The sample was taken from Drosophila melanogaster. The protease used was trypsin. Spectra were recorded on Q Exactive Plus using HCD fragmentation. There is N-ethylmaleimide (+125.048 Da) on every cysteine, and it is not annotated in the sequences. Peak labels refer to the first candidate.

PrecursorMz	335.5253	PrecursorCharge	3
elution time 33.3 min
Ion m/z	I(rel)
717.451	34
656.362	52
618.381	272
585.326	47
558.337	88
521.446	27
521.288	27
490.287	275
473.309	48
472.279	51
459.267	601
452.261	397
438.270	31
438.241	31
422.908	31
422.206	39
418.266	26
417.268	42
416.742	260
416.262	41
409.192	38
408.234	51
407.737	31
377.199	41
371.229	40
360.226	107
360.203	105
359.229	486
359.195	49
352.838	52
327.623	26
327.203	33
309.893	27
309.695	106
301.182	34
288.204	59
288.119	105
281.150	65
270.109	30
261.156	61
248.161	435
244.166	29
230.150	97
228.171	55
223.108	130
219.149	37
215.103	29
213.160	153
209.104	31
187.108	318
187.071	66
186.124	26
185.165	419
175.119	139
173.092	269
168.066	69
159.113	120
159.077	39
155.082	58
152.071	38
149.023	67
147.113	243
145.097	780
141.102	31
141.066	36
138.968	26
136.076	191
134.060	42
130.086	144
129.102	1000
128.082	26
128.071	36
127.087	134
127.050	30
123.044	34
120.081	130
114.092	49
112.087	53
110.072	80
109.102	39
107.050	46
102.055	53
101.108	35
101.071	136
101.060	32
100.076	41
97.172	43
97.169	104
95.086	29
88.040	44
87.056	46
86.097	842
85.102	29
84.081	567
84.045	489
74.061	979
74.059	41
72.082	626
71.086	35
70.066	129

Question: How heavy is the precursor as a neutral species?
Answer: The neutral mass is 1003.554 Da, from (m/z − 1.00728) × 3.

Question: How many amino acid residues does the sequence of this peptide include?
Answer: Residues: 9.

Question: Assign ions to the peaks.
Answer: {"imm V": 72.082, "y1^2+": 74.061, "imm E-18": 84.045, "imm K-17": 84.081, "imm L/I": 86.097, "imm D": 88.040, "imm K": 101.108, "imm E": 102.055, "y1-18": 129.102, "y1-17": 130.086, "a2": 145.097, "y1": 147.113, "b2-18": 155.082, "int(AD-28)": 159.077, "b2": 173.092, "int(AD)": 187.071, "int(DV-28)": 187.108, "int(DV)": 215.103, "int(VK)": 228.171, "y2-18": 230.150, "y2": 248.161, "b3-18": 270.109, "b3": 288.119, "y5-17^2+": 301.182, "y5^2+": 309.695, "y3-18": 359.195, "y6^2+": 359.229, "int(KLE)": 371.229, "y7-18^2+": 407.737, "y7^2+": 416.742, "y8^2+": 452.261, "y4-18": 472.279, "y4": 490.287, "y5": 618.381, "y6": 717.451}

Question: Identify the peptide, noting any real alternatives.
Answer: TADVKLETK (confidence 0.99)

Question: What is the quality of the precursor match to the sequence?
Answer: Calculated m/z 335.5256 implies an error of -0.9 ppm.

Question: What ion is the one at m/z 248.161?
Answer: What appears at m/z 248.161 is y2, namely the last 2 residues (TK), charge 1+.